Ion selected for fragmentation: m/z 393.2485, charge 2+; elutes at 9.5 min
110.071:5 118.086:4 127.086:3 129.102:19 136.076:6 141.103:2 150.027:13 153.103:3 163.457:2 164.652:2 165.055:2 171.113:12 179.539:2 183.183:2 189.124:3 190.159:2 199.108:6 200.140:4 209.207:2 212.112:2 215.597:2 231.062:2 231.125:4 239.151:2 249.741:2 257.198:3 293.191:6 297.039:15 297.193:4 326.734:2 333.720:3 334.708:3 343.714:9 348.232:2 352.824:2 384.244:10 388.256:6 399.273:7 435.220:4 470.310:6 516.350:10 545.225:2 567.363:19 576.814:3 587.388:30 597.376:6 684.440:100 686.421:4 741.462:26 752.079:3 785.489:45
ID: TPAKKAAV
Confidence: 0.99
Bonds covered: 6 of 7; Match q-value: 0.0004; From protein: Nucleolin (NCL, P19338); Location: 76-83; Taxon: Homo sapiens; Measured neutral mass: 784.482 Da; Order not shown by the fragments: K5-A6
Ions assigned: y1 at 118.086, a2 at 171.113, y2 at 189.124, b2 at 199.108, internal AK at 200.140, internal KK at 257.198, internal PAK at 297.193, b7^2 at 334.708, p-18^2 at 384.244, y4 at 388.256, internal AKKA at 399.273, y5 at 516.350, internal PAKKAA at 567.363, y6 at 587.388, b6 at 597.376, y7 at 684.440, p at 785.489

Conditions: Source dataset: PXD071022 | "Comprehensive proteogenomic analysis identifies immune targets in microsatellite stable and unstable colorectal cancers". Biological source: Homo sapiens. The sample: material: primary tumor tissue (colon); clinical group: colorectal signet ring cell carcinoma; extract: HLA class I peptides (W6/32 immunoprecipitation). The experiment did not involve protease digestion of the sample. Instrument: Orbitrap Ascend.